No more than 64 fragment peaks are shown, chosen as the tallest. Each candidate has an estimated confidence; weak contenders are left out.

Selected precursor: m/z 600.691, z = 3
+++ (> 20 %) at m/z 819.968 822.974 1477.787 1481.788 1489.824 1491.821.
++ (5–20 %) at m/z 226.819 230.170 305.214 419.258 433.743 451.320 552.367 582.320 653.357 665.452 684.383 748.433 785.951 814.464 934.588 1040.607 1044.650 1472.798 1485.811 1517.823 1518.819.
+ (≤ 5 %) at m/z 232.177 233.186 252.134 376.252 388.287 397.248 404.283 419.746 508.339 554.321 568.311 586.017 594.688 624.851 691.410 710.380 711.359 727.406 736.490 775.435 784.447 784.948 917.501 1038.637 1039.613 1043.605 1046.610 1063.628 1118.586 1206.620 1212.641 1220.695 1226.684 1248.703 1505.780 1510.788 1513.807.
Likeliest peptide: (tmtpro)-NYAGRPTALTK(tmtpro)
Confidence: 0.99
Matched intensity: 20%
Bonds covered: 9 of 10
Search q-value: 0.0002
Observed mass: 1799.051 Da
Assigned peaks: 305.21 = intact tag, 419.26 = b1, 433.74 = b5²⁺, 451.32 = y1, 552.37 = y2, 554.32 = a2, 568.31 = b8²⁺, 582.32 = b2, 594.69 = precursor-H2O³⁺, 624.85 = b9²⁺, 653.36 = b3, 665.45 = y3, 691.41 = y10²⁺, 710.38 = b4, 736.49 = y4, 934.59 = y6, 1118.59 = b8-NH3, 1248.70 = b9

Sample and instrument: Digest: trypsin. Source instrument: Orbitrap Fusion Lumos.